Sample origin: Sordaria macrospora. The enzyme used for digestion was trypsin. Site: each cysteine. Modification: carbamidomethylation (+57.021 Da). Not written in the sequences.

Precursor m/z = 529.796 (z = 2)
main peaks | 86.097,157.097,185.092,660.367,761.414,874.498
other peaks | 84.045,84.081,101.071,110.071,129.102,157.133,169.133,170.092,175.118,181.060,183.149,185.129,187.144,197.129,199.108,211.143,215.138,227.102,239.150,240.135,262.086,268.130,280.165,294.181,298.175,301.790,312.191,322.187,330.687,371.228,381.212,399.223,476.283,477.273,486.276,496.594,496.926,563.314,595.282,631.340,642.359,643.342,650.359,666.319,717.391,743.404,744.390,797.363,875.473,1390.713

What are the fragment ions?
* 175.118 = y1
* 476.283 = y4
* 563.314 = y5
* 660.367 = y6
* 330.687 = y6++
* 761.414 = y7
* 381.212 = y7++
* 874.498 = y8
* 486.276 = y9++
* 185.092 = b2
* 298.175 = b3
* 399.223 = b4
* 642.359 = y6-H2O
* 643.342 = y6-NH3
* 743.404 = y7-H2O
* 744.390 = y7-NH3
* 477.273 = y9-H2O++
* 280.165 = b3-H2O
* 157.097 = a2
* 371.228 = a4
* 183.149 = internal-PI-CO
* 187.144 = internal-IT-CO
* 197.129 = internal-IT-H2O
* 199.108 = internal-TP
* 211.143 = internal-PI
* 215.138 = internal-IT
* 294.181 = internal-PIT-H2O
* 312.191 = internal-PIT
* 86.097 = imm. L/I

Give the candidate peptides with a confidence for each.
SPITPSSTLR (very strong)

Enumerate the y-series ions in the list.
y1, y4, y5, y6, y7, y8 and y9.

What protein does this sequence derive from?
Glutaminase A (SMACR_02525, A0A8S8ZQD4), residues 127 to 136.

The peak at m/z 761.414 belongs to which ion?
The peak at m/z 761.414 is y7: the last 7 residues (TPSSTLR), charge 1+.